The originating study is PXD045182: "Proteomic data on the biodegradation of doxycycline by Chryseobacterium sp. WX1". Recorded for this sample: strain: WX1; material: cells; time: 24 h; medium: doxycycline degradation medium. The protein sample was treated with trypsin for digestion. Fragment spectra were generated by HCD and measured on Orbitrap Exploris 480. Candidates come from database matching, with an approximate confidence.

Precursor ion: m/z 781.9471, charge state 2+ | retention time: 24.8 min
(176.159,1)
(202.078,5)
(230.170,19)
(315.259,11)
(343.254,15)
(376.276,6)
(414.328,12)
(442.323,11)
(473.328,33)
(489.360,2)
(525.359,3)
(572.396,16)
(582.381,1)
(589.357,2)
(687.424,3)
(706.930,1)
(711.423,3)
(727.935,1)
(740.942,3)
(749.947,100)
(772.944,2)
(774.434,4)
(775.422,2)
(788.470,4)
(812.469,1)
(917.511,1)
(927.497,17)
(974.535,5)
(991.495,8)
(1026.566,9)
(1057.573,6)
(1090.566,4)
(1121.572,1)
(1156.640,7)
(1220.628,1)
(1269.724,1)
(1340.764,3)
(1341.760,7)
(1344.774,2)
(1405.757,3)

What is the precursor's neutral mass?
1561.880 Da, i.e. (m/z − 1.00728) × 2.

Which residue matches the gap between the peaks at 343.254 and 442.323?
The gap is 99.069, which matches valine (V), residue mass 99.068.

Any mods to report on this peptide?
Yes, specifically a TMT 6/10/11-plex tag on the N-terminus, oxidation on M3 and a TMT 6/10/11-plex tag on K10.

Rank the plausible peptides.
#1 (tmt)-IVM(ox)GETDVPK(tmt), 0.99

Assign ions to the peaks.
[(376.276, "y1+"), (473.328, "y2+"), (572.396, "y3+"), (687.424, "y4+"), (788.470, "y5+"), (917.511, "y6+"), (974.535, "y7+"), (1121.572, "y8+"), (1220.628, "y9+"), (343.254, "b1+"), (442.323, "b2+"), (589.357, "b3+"), (775.422, "b5+"), (991.495, "b7+"), (1090.566, "b8+"), (1057.573, "y8-CH4SO+"), (1156.640, "y9-CH4SO+"), (525.359, "b3-CH4SO+"), (582.381, "b4-CH4SO+"), (711.423, "b5-CH4SO+"), (812.469, "b6-CH4SO+"), (927.497, "b7-CH4SO+"), (1026.566, "b8-CH4SO+"), (315.259, "a1+"), (414.328, "a2+"), (749.947, "precursor-CH4SO++"), (772.944, "precursor-H2O++"), (230.170, "whole tag")]

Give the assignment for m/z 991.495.
What appears at m/z 991.495 is b7+, namely the first 7 residues (IVMGETD), charge 1+.

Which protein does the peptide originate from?
NADH-quinone oxidoreductase subunit D (nuoD, A0A0N0IUK6, Chryseobacterium indologenes), residues 328 to 337 (other genes whose proteins hold it: 1).